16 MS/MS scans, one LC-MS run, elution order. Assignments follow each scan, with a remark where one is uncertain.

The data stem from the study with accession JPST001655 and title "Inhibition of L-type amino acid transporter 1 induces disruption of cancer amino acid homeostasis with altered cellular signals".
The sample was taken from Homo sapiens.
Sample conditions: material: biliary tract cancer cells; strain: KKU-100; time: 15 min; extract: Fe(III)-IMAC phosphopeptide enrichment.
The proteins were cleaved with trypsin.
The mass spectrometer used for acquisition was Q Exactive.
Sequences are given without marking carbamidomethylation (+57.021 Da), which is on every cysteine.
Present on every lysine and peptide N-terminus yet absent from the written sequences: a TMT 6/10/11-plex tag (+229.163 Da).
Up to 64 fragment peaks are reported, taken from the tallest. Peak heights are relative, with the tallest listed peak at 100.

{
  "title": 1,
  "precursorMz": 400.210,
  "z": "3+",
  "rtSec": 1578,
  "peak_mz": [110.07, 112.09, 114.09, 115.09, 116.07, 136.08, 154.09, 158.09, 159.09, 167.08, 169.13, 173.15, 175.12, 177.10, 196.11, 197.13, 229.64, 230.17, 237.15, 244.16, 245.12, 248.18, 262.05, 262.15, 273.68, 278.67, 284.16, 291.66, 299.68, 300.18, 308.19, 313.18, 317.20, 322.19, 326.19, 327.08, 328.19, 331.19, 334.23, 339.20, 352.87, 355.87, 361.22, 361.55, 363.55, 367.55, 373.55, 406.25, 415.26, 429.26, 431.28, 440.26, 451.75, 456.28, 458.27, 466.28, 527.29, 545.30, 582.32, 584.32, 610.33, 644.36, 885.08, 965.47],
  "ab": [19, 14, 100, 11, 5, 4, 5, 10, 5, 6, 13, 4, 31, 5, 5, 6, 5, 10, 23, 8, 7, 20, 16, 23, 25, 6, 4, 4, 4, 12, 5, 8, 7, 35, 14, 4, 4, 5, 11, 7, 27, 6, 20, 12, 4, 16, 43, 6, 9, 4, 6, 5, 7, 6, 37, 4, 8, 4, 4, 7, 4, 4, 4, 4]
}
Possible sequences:
- SRT[+79.9663]SPVSR, probability 0.50
- SRTS[+79.9663]PVSR, probability 0.45
Localization is not certain.
Annotation, assuming the first: 458.27 = y4; 322.19 = b4-H3PO4++; 175.12 = y1; 262.15 = y2; 237.15 = b2++; 361.22 = y3; 367.55 = parent-H3PO4+++; 112.09 = R-NH3 immonium; 158.09 = y1-NH3; 230.17 = cleaved tag; 527.29 = y5-H2O; 317.20 = b1; 245.12 = y2-NH3; 278.67 = b3-H3PO4++; 456.28 = b2-NH3; 440.26 = y4-H2O; 229.64 = y4++; 284.16 = int. SPV; 545.30 = y5

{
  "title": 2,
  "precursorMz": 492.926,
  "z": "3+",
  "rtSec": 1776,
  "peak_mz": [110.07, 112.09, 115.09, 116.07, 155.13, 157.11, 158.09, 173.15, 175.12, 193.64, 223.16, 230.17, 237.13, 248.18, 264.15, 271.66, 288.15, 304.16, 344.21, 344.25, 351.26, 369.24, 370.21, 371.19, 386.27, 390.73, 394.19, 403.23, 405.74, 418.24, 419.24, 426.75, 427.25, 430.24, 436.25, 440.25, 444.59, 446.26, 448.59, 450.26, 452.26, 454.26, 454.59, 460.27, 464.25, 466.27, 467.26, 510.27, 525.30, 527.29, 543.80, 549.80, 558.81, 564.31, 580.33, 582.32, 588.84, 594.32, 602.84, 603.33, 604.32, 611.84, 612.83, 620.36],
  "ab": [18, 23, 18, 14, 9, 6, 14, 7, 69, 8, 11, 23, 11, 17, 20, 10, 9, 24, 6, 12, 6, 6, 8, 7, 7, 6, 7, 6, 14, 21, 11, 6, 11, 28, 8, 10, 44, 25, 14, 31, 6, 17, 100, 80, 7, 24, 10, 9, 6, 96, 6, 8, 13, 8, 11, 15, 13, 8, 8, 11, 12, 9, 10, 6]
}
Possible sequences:
- RSS[+79.9663]GPRPPSAR, probability 0.60
- RS[+79.9663]SGPRPPSAR, probability 0.40
Localization is not certain.
Annotation, assuming the first: 527.29 = y5; 460.27 = parent-H3PO4+++; 175.12 = y1; 430.24 = y4; 230.17 = cleaved tag; 112.09 = R-NH3 immonium; 264.15 = y5++; 158.09 = y1-NH3; 419.24 = y8++; 271.66 = b3-H3PO4++; 510.27 = y5-NH3; 602.84 = b10-H3PO4++; 193.64 = b1++; 386.27 = b1; 157.11 = y1-H2O; 426.75 = b6-H3PO4++

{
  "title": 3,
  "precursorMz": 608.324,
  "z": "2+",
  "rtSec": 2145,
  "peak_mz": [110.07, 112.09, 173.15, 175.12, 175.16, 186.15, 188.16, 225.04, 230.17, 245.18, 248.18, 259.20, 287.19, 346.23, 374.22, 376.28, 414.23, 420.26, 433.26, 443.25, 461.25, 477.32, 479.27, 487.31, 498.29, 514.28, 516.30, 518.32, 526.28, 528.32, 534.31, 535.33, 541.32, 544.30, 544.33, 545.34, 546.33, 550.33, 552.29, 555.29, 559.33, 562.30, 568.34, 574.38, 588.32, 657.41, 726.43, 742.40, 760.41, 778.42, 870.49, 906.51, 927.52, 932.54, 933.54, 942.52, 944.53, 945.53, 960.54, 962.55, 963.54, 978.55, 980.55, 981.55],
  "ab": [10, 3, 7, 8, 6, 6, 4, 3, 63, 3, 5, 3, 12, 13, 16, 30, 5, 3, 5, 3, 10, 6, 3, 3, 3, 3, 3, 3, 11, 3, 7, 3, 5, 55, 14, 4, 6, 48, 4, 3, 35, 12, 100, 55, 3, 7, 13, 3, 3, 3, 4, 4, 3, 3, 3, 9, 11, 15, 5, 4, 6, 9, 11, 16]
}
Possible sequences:
- GSST[+79.9663]PTK, probability 0.99
Annotation: 230.17 = cleaved tag; 574.38 = y3; 544.30 = b4-H3PO4; 559.33 = parent-H3PO4++; 376.28 = y1; 374.22 = b2; 346.23 = a2; 287.19 = b1; 461.25 = b3; 657.41 = y4-H3PO4; 477.32 = y2; 433.26 = a3; 259.20 = a1; 443.25 = b3-H2O; 742.40 = b6-H3PO4

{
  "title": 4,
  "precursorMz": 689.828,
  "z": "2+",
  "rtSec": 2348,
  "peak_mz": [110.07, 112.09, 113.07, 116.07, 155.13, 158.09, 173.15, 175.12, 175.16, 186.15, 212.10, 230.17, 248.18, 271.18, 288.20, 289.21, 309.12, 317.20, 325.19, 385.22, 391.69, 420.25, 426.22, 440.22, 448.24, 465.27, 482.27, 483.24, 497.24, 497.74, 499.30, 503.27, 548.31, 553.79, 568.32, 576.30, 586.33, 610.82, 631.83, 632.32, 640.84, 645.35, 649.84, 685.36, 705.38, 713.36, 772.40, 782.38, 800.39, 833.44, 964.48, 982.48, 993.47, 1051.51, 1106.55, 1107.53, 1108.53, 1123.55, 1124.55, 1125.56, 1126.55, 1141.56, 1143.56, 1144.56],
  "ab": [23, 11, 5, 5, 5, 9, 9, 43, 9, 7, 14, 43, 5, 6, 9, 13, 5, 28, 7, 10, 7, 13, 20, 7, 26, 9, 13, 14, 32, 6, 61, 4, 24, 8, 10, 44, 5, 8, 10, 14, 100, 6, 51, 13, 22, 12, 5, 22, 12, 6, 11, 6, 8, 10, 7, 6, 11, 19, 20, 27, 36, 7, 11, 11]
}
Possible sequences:
- SMQHS[+79.9663]PNLR, probability 0.99
Annotation: 640.84 = parent-H3PO4++; 499.30 = y4; 576.30 = b3; 230.17 = cleaved tag; 175.12 = y1; 497.24 = b7-H3PO4++; 317.20 = b1; 448.24 = b2; 548.31 = a3; 110.07 = H immonium; 705.38 = y6-H3PO4; 782.38 = b5-H3PO4; 212.10 = int. PN; 289.21 = a1; 482.27 = y4-NH3; 420.25 = a2; 685.36 = a4; 713.36 = b4; 964.48 = y8-H3PO4; 112.09 = R-NH3 immonium; 385.22 = y3-NH3; 568.32 = y5-H3PO4; 158.09 = y1-NH3; 288.20 = y2; 993.47 = b7-H3PO4; 553.79 = b8-H3PO4++; 440.22 = b6-H3PO4++; 391.69 = b5-H3PO4++; 325.19 = int. PNL; 833.44 = y7-H3PO4; 271.18 = y2-NH3

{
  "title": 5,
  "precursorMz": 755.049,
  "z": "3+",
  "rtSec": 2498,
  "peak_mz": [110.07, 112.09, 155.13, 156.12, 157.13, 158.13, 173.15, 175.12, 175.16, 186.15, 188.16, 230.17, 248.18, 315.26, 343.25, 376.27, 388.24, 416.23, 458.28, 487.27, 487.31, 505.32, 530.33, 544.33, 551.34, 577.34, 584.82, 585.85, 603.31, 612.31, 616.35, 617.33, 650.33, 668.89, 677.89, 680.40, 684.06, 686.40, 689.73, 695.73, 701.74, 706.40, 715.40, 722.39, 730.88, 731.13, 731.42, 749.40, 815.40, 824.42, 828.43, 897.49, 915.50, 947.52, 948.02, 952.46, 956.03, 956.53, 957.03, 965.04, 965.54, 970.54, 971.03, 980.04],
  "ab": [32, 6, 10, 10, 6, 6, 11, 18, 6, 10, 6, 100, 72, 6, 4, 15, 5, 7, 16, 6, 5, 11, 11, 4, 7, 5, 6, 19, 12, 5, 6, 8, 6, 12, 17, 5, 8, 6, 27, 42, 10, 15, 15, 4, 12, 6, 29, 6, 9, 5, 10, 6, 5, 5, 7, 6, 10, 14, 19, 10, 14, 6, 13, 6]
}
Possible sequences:
- GEATKRS[+79.9663]PS[+79.9663]PEEK, probability 0.95
Annotation: 230.17 = cleaved tag; 731.42 = y4; 585.85 = b7-H3PO4++; 376.27 = y1; 505.32 = y2; 815.40 = b10++; 617.33 = y3-NH3; 551.34 = b6++; 416.23 = b2; 487.27 = b3; 616.35 = y3-H2O; 897.49 = y6-H3PO4; 112.09 = R-NH3 immonium; 388.24 = a2; 487.31 = y2-H2O; 722.39 = parent-H3PO4+++

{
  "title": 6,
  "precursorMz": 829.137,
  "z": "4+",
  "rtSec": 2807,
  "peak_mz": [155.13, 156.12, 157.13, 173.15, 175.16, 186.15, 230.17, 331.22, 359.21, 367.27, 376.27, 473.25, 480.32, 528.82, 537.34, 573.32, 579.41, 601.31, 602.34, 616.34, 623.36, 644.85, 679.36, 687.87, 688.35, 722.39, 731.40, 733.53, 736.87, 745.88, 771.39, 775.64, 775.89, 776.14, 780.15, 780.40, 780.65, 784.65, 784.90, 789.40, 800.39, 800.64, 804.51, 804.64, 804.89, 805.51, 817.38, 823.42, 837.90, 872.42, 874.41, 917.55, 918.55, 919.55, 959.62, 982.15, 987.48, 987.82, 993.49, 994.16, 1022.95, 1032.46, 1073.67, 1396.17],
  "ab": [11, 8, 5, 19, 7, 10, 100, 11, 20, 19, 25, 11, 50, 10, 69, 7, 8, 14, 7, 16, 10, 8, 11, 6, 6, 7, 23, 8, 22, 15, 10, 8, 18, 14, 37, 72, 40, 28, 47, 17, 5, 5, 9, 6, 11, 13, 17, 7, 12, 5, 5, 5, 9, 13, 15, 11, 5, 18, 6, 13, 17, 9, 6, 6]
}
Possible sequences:
- ENQSEGKGS[+79.9663]DSDS[+79.9663]EGDNPEKK, probability 0.95
Annotation: 230.17 = cleaved tag; 537.34 = y5++; 480.32 = y4++; 376.27 = y1; 736.87 = b10-H3PO4++; 359.21 = b1; 367.27 = y2++; 817.38 = b5; 616.34 = b7++; 959.62 = y4; 601.31 = b3; 837.90 = b12-H3PO4++; 804.89 = parent-H3PO4++++ 13C; 331.22 = a1; 679.36 = b9-H3PO4++; 473.25 = b2; 623.36 = y7++; 528.82 = y5-NH3++; 771.39 = y9++; 644.85 = b8++; 733.53 = y2; 823.42 = y11-H3PO4++; 573.32 = a3; 722.39 = y9-H3PO4++; 688.35 = b4; 804.64 = parent-H3PO4++++; 1073.67 = y5; 874.41 = b6; 872.42 = y11++

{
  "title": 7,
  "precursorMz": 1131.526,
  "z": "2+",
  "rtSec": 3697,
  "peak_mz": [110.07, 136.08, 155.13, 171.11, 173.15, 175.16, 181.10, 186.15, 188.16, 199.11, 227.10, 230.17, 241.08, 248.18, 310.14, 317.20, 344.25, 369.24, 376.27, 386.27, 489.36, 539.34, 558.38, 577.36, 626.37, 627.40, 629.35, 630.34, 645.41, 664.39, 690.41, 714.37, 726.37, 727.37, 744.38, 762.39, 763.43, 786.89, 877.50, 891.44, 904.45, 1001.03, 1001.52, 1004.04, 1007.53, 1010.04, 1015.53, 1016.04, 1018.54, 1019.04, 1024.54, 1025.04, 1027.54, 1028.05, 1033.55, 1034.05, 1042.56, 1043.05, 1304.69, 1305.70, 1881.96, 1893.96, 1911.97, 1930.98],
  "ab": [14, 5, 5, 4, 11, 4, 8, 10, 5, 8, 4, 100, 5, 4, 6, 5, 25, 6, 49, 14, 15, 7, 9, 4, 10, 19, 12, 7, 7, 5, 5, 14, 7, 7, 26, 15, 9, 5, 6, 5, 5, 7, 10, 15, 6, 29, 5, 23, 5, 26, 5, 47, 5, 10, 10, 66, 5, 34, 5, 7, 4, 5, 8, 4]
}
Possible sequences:
- RSSSDEQGLS[+79.9663]YSS[+79.9663]LK, probability 0.50
- RSSSDEQGLSY[+79.9663]SS[+79.9663]LK, probability 0.20
- RSSSDEQGLS[+79.9663]YS[+79.9663]SLK, probability 0.10
- RSSSDEQGLSY[+79.9663]S[+79.9663]SLK, probability 0.10
Localization is not certain.
Annotation, assuming the first: 230.17 = cleaved tag; 376.27 = y1; 744.38 = b5-H2O; 762.39 = b5; 489.36 = y2; 386.27 = b1; 629.35 = b4-H2O; 558.38 = y3-H3PO4; 630.34 = b4-NH3; 645.41 = y4-H3PO4; 891.44 = b6; 136.08 = Y immonium

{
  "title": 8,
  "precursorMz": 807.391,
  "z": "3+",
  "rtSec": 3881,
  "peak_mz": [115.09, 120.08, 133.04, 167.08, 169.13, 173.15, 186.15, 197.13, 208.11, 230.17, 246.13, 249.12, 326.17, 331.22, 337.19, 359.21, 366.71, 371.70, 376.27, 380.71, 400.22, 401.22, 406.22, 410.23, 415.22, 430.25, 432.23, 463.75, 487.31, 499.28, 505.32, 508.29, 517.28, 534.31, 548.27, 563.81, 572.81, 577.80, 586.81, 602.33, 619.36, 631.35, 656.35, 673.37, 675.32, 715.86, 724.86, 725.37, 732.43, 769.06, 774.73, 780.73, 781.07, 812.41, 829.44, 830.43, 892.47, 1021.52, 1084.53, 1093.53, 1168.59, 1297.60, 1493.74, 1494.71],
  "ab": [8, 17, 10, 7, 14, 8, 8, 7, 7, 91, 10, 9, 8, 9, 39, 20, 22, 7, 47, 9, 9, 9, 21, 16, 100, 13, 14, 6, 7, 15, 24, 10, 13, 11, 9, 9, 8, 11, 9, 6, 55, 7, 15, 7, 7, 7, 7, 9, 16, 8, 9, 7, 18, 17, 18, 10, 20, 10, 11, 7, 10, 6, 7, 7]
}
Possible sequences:
- EASRSS[+79.9663]PVEFECINEK, probability 0.85
- EASRS[+79.9663]SPVEFECINEK, probability 0.15
Localization is not certain.
Annotation, assuming the first: 415.22 = b6-H3PO4++; 230.17 = cleaved tag; 619.36 = y3; 376.27 = y1; 337.19 = b4++; 505.32 = y2; 359.21 = b1; 892.47 = y5; 829.44 = b6-H3PO4; 120.08 = F immonium; 656.35 = b4-NH3; 169.13 = int. PV-CO; 517.28 = b3; 430.25 = b2; 577.80 = b9-H3PO4++; 1168.59 = y7; 133.04 = C(cam) immonium; 1021.52 = y6; 331.22 = a1; 774.73 = parent-H3PO4+++; 380.71 = b5++; 326.17 = int. PVE; 197.13 = int. PV; 1493.74 = y10; 715.86 = b11-H3PO4++; 487.31 = y2-H2O; 371.70 = b5-H2O++; 673.37 = b4; 602.33 = y3-NH3; 463.75 = b7-H3PO4++

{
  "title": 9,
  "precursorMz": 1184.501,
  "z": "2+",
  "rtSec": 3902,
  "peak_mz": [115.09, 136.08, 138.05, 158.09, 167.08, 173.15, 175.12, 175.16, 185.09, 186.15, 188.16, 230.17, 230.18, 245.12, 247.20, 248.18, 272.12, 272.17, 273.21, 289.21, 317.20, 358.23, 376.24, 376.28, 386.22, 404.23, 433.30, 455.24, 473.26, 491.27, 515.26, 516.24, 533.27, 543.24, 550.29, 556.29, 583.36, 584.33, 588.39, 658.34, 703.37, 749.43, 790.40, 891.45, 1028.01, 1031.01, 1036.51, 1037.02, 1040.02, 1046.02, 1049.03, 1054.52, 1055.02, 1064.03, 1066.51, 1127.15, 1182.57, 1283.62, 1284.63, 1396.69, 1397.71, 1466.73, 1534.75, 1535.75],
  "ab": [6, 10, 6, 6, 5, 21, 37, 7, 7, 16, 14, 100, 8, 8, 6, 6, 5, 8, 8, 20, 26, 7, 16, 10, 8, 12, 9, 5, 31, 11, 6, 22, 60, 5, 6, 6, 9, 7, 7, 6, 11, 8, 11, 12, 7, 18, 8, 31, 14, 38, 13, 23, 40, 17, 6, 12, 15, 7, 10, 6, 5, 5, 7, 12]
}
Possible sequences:
- SSSM[+15.9949]S[+79.9663]S[+79.9663]LTGAYTSGIPSSSR, probability 0.65
- SSS[+79.9663]M[+15.9949]SS[+79.9663]LTGAYTSGIPSSSR, probability 0.15
- SSS[+79.9663]M[+15.9949]S[+79.9663]SLTGAYTSGIPSSSR, probability 0.15
Localization is not certain.
Annotation, assuming the first: 230.17 = cleaved tag; 533.27 = y5; 175.12 = y1; 473.26 = b3-H2O; 317.20 = b1; 1054.52 = y10; 516.24 = y5-NH3; 289.21 = a1; 376.24 = a2; 1182.57 = y12; 404.23 = b2; 891.45 = y9; 703.37 = y7; 790.40 = y8; 491.27 = b3; 1284.63 = y13 13C; 136.08 = Y immonium; 386.22 = b2-H2O; 1036.51 = y10-H2O; 245.12 = y2-NH3; 1283.62 = y13; 185.09 = int. PS; 158.09 = y1-NH3; 515.26 = y5-H2O; 167.08 = int. PS-H2O; 272.12 = int. PSS

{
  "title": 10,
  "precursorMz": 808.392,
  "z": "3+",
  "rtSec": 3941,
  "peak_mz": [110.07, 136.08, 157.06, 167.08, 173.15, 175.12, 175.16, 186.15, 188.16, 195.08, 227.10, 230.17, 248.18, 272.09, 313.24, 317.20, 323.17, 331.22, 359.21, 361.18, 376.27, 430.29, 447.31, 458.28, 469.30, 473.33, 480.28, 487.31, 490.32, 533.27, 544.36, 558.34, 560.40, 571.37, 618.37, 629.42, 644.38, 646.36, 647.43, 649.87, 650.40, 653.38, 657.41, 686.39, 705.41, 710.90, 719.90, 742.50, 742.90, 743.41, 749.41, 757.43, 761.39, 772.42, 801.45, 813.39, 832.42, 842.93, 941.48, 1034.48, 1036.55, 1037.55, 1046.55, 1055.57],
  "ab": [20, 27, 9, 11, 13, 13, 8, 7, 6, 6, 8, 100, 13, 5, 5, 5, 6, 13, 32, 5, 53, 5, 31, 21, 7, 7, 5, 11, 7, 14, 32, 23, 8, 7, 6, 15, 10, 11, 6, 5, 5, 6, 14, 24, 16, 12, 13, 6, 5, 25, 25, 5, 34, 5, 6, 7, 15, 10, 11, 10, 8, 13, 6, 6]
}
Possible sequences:
- SSELDASDSSSSSNLS[+79.9663]LAK, probability 0.40
- SSELDASDS[+79.9663]SSSSNLSLAK, probability 0.15
- SSELDASDSSSSS[+79.9663]NLSLAK, probability 0.10
- SSELDASDSS[+79.9663]SSSNLSLAK, probability 0.10
- other, probability 0.25
Localization is not certain.
Annotation, assuming the first: 230.17 = cleaved tag; 376.27 = y1; 761.39 = b5; 447.31 = y2; 629.42 = y4-H3PO4; 832.42 = b6; 533.27 = b3; 646.36 = b4; 1034.48 = b8; 560.40 = y3; 742.50 = y5-H3PO4; 430.29 = y2-NH3; 317.20 = b1

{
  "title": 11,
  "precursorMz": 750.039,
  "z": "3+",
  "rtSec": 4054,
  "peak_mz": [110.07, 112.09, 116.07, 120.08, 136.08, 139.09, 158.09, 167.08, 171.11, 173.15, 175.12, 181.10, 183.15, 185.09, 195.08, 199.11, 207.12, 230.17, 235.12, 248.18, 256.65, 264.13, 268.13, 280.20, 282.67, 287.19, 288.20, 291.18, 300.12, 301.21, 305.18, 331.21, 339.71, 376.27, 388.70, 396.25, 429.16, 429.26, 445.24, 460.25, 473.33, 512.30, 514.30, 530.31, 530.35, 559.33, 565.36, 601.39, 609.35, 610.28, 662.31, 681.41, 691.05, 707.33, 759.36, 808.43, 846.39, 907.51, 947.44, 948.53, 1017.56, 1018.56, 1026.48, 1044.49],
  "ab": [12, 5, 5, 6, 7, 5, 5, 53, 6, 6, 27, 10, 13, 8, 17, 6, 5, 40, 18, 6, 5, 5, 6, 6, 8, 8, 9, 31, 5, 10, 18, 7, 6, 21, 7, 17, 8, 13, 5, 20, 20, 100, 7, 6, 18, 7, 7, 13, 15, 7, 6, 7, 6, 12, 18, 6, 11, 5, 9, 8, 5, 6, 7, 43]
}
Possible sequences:
- AQT[+79.9663]PPISSLPTSPSDEVGR, probability 0.98
Annotation: 512.30 = b3-H3PO4; 1044.49 = y10; 230.17 = cleaved tag; 175.12 = y1; 460.25 = y4; 759.36 = y7; 609.35 = b4-H3PO4; 429.26 = b2; 707.33 = b4; 846.39 = y8; 301.21 = b1; 947.44 = y9; 429.16 = int. PSDE; 1026.48 = y10-H2O; 610.28 = b3; 331.21 = y3; 662.31 = y6; 158.09 = y1-NH3; 112.09 = R-NH3 immonium; 300.12 = int. PSD

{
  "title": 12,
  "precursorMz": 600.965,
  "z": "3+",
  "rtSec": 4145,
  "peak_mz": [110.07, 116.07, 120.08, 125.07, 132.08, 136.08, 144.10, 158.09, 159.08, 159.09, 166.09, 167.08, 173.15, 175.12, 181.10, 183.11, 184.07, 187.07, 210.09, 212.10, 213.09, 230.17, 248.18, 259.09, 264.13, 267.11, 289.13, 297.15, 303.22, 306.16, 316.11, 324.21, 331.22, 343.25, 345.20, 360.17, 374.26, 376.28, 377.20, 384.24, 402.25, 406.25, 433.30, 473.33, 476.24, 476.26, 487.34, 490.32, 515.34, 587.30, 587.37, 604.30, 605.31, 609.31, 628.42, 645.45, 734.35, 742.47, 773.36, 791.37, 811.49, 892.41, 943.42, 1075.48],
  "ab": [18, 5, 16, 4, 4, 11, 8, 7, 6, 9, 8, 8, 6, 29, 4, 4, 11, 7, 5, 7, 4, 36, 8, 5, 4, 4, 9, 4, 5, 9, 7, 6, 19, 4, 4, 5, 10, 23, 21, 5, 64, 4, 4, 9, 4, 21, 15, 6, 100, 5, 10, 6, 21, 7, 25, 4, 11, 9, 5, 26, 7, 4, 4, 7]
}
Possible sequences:
- TALINS[+79.9663]TGEEVAMR, probability 0.98
Annotation: 515.34 = b3; 402.25 = b2; 230.17 = cleaved tag; 175.12 = y1; 791.37 = y7; 628.42 = b4; 377.20 = y3; 605.31 = y5; 476.26 = y4; 331.22 = b1; 487.34 = a3; 734.35 = y6; 374.26 = a2; 306.16 = y2; 289.13 = y2-NH3; 742.47 = b5; 1075.48 = y10-H3PO4; 158.09 = y1-NH3; 316.11 = int. GEE; 187.07 = int. GE; 811.49 = b6-H3PO4; 159.08 = int. TG; 303.22 = a1; 360.17 = y3-NH3; 259.09 = int. EE; 587.30 = y5-H2O; 773.36 = y7-H2O; 384.24 = b2-H2O; 892.41 = y8

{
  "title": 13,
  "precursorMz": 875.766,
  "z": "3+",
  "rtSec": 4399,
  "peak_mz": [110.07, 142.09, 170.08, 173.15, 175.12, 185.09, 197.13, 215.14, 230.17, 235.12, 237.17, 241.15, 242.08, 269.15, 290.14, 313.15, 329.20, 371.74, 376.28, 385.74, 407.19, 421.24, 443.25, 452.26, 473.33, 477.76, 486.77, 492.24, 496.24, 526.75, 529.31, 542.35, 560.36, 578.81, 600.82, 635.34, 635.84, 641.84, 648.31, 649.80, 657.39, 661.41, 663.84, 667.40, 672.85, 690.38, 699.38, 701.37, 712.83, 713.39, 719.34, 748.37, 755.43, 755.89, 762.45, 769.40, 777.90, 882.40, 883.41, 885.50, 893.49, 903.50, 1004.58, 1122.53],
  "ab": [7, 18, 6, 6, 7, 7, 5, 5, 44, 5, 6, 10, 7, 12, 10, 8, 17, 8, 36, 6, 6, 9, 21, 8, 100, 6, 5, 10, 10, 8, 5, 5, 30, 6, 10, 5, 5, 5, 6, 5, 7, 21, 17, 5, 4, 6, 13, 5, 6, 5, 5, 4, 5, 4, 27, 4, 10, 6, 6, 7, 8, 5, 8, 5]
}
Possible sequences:
- TRTS[+79.9663]IDSIDS[+79.9663]GVELTTSPK, probability 0.50
- T[+79.9663]RTSIDSIDS[+79.9663]GVELTTSPK, probability 0.30
- TRT[+79.9663]SIDSIDS[+79.9663]GVELTTSPK, probability 0.15
Localization is not certain.
Annotation, assuming the first: 473.33 = y2; 230.17 = cleaved tag; 376.28 = y1; 560.36 = y3; 762.45 = y5; 443.25 = b6-H3PO4++; 661.41 = y4; 329.20 = b4-H3PO4++; 600.82 = b9-H3PO4++; 492.24 = b6++; 526.75 = b7-H2O++; 1004.58 = y7; 657.39 = b4-H3PO4; 185.09 = int. SP; 885.50 = b6-H3PO4; 237.17 = y2++; 712.83 = b11-H3PO4++; 385.74 = b5-H3PO4++; 542.35 = y3-H2O; 215.14 = int. LT; 197.13 = int. LT-H2O; 486.77 = b7-H3PO4++

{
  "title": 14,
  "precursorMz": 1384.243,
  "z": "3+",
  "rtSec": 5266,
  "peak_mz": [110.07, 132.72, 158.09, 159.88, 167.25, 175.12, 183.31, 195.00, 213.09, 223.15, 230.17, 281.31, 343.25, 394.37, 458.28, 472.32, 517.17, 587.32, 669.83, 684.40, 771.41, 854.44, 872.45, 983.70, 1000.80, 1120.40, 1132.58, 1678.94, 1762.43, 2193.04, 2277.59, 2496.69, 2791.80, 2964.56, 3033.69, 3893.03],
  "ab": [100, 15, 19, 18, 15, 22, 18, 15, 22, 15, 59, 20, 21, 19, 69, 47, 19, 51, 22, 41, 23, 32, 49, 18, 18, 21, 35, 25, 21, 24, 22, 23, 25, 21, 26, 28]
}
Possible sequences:
- IDEPSTPYHS[+79.9663]MMGDDEDACSDTEATEAMAPDILAR, probability 0.80
- other, probability 0.20
Annotation: 110.07 = H immonium; 458.28 = b2; 230.17 = cleaved tag; 587.32 = b3; 872.45 = b6; 472.32 = y4; 684.40 = y6; 1132.58 = b8; 854.44 = b6-H2O; 771.41 = b5; 669.83 = b10-H3PO4++; 175.12 = y1; 213.09 = int. PD; 343.25 = b1; 158.09 = y1-NH3

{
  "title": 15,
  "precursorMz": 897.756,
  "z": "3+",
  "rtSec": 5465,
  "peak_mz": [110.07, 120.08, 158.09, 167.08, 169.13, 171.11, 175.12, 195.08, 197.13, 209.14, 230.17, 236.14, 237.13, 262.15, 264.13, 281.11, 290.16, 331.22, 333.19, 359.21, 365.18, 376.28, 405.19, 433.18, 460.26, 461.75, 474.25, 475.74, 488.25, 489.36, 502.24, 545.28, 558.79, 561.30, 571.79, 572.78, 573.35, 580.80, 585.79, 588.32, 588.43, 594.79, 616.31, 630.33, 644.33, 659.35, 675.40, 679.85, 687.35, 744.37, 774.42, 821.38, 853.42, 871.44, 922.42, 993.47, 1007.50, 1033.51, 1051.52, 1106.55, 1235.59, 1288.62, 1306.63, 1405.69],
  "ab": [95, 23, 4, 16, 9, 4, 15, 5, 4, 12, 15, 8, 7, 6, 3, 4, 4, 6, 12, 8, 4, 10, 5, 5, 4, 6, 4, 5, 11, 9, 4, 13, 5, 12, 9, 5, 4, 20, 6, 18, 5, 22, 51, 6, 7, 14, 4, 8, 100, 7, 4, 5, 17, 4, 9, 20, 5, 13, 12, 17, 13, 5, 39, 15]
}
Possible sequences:
- EEGAAPS[+79.9663]PTHVAELATMEVESAR, probability 0.75
- EEGAAPSPT[+79.9663]HVAELATMEVESAR, probability 0.25
Localization is not certain.
Annotation, assuming the first: 687.35 = b5; 110.07 = H immonium; 616.31 = b4; 1306.63 = y12; 594.79 = b10-H3PO4++; 993.47 = y9; 588.32 = a4; 1106.55 = y10; 853.42 = b7-H3PO4; 230.17 = cleaved tag; 175.12 = y1; 1405.69 = y13; 659.35 = a5; 1235.59 = y11; 545.28 = b3; 561.30 = y5; 209.14 = int. HV-CO; 333.19 = y3; 1051.52 = b9-H3PO4; 488.25 = b2; 922.42 = y8; 359.21 = b1; 679.85 = b12-H3PO4++; 237.13 = int. HV; 744.37 = b13-H3PO4++; 644.33 = b11-H3PO4++; 331.22 = a1; 821.38 = y7; 1288.62 = y12-H2O; 158.09 = y1-NH3; 460.26 = a2; 171.11 = int. VA

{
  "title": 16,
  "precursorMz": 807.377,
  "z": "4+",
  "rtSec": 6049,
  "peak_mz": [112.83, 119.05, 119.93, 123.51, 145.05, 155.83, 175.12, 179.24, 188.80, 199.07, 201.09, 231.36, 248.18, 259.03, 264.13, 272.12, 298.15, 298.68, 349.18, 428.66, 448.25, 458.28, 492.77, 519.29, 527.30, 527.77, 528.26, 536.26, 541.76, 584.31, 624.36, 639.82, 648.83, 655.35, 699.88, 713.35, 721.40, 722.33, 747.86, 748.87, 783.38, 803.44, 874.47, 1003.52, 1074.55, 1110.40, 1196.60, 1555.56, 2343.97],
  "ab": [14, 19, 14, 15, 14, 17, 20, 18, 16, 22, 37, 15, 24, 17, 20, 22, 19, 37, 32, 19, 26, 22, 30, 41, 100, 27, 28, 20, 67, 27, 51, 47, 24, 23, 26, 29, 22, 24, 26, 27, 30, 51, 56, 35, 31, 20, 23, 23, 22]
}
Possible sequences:
- LDS[+79.9663]PPPS[+79.9663]PITEASEAAEAAEAGNLAVSSR, probability 0.90
Annotation: 527.30 = b3-H3PO4; 874.47 = y9; 624.36 = b4-H3PO4; 803.44 = y8; 519.29 = y5; 1003.52 = y10; 349.18 = y3; 1074.55 = y11; 448.25 = y4; 722.33 = b4; 272.12 = int. EAA; 721.40 = b5-H3PO4; 458.28 = b2; 175.12 = y1